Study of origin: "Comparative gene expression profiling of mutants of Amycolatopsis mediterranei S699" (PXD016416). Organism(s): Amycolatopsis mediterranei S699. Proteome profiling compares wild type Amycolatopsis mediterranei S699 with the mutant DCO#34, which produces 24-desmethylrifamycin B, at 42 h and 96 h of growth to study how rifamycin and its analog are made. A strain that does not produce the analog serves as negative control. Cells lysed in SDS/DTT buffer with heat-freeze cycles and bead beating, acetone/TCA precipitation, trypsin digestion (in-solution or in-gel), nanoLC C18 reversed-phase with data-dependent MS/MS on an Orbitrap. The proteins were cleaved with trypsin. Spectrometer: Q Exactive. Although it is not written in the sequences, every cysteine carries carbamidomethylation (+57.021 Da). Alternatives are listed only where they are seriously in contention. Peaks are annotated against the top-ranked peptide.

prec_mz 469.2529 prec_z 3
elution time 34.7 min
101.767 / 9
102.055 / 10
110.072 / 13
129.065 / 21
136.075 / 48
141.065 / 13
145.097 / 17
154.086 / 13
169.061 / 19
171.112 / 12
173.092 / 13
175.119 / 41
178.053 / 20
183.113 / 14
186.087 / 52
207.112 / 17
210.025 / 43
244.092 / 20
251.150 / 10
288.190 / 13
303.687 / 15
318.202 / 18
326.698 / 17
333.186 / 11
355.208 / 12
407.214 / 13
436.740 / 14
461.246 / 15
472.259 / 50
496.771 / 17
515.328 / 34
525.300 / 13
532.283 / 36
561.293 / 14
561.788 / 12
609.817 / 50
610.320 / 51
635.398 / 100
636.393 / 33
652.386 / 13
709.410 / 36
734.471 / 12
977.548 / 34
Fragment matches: y5 at 635.398 | b2 at 186.087 | y1 at 175.119 | y9 at 977.548 | internal GGE at 244.092 | b2-NH3 at 169.061 | y5 2+ at 318.202 | imm(H) at 110.072 | y6 at 734.471 | imm(E) at 102.055
Candidates, best first:
* GQATAGGEVPHLLR (90%)
Elemental formula: C60H100N20O19; Precursor error: -7.5 ppm; Share of listed intensity explained: 31%; Bonds covered: 5 of 13; Observed mass: 1404.737 Da